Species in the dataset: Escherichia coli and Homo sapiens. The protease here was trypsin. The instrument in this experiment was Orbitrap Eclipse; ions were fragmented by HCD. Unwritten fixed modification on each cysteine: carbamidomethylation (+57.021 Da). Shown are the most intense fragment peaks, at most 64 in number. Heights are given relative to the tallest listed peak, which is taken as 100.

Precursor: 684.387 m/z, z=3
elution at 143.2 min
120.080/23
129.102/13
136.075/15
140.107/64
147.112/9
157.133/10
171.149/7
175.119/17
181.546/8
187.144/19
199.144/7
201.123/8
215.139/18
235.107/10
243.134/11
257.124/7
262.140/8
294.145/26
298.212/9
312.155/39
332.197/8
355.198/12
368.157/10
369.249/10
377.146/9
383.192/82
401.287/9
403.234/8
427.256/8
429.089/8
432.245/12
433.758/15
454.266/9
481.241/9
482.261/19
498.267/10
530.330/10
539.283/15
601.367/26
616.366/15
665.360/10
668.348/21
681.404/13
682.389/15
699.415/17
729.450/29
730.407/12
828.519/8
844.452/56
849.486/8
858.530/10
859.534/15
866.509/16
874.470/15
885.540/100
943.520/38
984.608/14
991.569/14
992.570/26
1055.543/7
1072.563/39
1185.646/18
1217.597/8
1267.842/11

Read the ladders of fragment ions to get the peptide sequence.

The neutral mass of the precursor (m/z 684.387, 3+) is 2050.139 Da.

y series | from C-terminus | start H2O + H+ (19.018):
y1 175.119: +156.101 = R
y3 401.287: +226.168 = perhaps L/I + L/I
y4 530.330: +129.043 = E
y5 601.367: +71.037 = A
y6 730.407: +129.040 = E
y7 844.452: +114.045 = N
y8 943.520: +99.068 = V
y9 1072.563: +129.043 = E
y10 1185.646: +113.083 = L/I
Subtract the last y ion from the whole peptide (MH+): 865.50 = residues left unassigned

We read the b series from the N-terminus, starting from a proton (1.007):
b(n) 257.124: +256.117 = perhaps Q + Q
b(n) 498.267: +241.143 = perhaps L/I + Q (order unknown)
b(n) 682.389: +184.122 = perhaps A + L/I (order unknown)
b(n) 866.509: +184.120 = perhaps A + L/I (order unknown)

Reading, N- to C-terminus: <256.117><241.143><184.122><184.120>LEVNEAE<226.168>R (unresolved stretches are given as masses). Read L as L or I.

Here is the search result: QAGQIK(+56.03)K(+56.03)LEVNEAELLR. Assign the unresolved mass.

256.117 = QAG (calculated 256.117)
241.143 = QI (calculated 241.143)
184.122 = K(+56.03) (calculated 184.121)
184.120 = K(+56.03) (calculated 184.121)
226.168 = LL (calculated 226.168)
Calculated mass 2050.142 Da; observed 2050.139 Da.

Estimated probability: 0.90
What each peak is: 175.119 (y1), 257.124 (b3), 368.157 (b4-NH3), 401.287 (y3), 427.256 (int. K(+56.03)LE), 433.758 (b7 2+), 481.241 (b5-NH3), 498.267 (b5), 530.330 (y4), 601.367 (y5), 665.360 (b6-NH3), 682.389 (b6), 730.407 (y6), 844.452 (y7), 849.486 (b7-NH3), 866.509 (b7), 943.520 (y8), 1055.543 (y9-NH3), 1072.563 (y9), 1185.646 (y10)